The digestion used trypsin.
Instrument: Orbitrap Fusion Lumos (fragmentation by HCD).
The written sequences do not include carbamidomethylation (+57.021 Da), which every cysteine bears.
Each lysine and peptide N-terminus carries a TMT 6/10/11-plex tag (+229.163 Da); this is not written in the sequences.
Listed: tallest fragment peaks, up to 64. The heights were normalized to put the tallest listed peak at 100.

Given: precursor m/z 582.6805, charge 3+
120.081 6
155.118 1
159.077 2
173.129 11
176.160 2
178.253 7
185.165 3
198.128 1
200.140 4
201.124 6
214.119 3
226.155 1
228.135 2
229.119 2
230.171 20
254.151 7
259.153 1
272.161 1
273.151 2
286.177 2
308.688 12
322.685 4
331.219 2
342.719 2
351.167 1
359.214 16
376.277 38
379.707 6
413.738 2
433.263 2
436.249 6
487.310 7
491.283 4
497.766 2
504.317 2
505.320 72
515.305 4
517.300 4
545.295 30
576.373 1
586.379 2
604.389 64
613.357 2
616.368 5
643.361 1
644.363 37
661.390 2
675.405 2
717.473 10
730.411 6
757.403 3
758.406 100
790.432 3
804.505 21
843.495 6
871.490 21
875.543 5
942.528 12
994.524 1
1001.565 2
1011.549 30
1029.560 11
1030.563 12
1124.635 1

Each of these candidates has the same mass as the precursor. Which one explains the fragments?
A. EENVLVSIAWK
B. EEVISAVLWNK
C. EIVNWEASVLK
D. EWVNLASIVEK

D, EWVNLASIVEK.

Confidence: 99%
Identified fragments:
  376.277 y1
  505.320 y2
  604.389 y3
  717.473 y4
  804.505 y5
  875.543 y6
  359.214 b1
  545.295 b2
  644.363 b3
  758.406 b4
  871.490 b5
  942.528 b6
  1029.560 b7
  487.310 y2-H2O
  586.379 y3-H2O
  1011.549 b7-H2O
  1124.635 b8-H2O
  331.219 a1
  517.300 a2
  616.368 a3
  730.411 a4
  843.495 a5
  1001.565 a7
  159.077 internal-AS
  173.129 internal-SI-CO
  200.140 internal-NL-CO
  201.124 internal-SI
  214.119 internal-VN
  228.135 internal-NL
  229.119 internal-VE
  254.151 internal-LAS-H2O
  272.161 internal-LAS
  230.171 whole tag
  1030.563 b7 iso1